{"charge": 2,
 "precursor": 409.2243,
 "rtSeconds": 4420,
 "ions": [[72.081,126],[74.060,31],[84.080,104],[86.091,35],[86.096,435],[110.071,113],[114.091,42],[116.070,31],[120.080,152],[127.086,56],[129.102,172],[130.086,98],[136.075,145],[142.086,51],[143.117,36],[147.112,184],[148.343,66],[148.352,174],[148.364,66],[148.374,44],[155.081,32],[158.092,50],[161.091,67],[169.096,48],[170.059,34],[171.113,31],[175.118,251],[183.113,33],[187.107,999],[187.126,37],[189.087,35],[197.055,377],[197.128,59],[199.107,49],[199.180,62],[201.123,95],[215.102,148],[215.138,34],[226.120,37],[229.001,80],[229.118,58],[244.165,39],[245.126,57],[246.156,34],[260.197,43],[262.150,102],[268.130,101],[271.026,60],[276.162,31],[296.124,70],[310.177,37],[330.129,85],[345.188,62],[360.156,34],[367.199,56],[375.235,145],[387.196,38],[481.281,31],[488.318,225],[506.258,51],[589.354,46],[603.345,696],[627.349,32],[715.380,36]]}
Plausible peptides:
- DVDLLSR: 0.98
Modifications: none | Theoretical neutral mass: 816.4341 Da | Mass error: -0.1 ppm | Explained intensity: 51% | Cleavages seen: 5 of 6 | Residues the ladder does not order: D1-V2
Marked peaks: immonium V (72.081), immonium L/I (86.096), y1-NH3 (158.092), y1 (175.118), LS-H2O internal (183.113), a2 (187.107), LS internal (201.123), b2 (215.102), DL internal (229.118), y2-NH3 (245.126), y2 (262.150), b3 (330.129), y3 (375.235), y4 (488.318), y5 (603.345)

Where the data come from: Recorded for this sample: organism: Saccharomyces cerevisiae. Digestion of the proteins employed trypsin. Fragmentation mode: HCD.